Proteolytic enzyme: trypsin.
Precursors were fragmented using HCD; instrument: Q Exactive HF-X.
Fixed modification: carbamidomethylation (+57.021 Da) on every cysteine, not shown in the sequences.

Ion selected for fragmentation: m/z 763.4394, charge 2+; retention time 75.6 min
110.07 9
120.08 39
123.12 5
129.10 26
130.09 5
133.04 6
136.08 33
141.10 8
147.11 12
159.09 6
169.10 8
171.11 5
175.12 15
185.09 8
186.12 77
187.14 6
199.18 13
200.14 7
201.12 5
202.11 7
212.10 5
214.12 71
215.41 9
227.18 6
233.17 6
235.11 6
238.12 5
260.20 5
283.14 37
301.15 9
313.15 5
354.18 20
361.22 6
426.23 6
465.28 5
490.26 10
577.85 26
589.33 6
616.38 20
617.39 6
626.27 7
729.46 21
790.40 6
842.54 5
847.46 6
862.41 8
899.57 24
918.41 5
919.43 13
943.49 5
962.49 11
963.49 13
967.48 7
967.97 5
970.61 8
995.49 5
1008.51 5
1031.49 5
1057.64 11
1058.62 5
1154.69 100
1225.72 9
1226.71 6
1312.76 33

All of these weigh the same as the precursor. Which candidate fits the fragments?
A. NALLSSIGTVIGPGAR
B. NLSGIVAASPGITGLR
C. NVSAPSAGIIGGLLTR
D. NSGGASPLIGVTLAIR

Best fit: C
Matched b and y fragment ions: 1 for A, 4 for B, 12 for C and 3 for D.

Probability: 99%
Fragment matches: 175.12 -> y1, 616.38 -> y6, 729.46 -> y7, 899.57 -> y9, 970.61 -> y10, 1057.64 -> y11, 1154.69 -> y12, 577.85 -> y12++, 1225.72 -> y13, 1312.76 -> y14, 214.12 -> b2, 301.15 -> b3, 283.14 -> b3-H2O, 354.18 -> b4-H2O, 186.12 -> a2, 141.10 -> AP-CO internal, 169.10 -> AP internal, 171.11 -> GI internal, 185.09 -> PS internal, 199.18 -> II-CO internal, 227.18 -> II internal, 313.15 -> PSAG internal, 426.23 -> PSAGI internal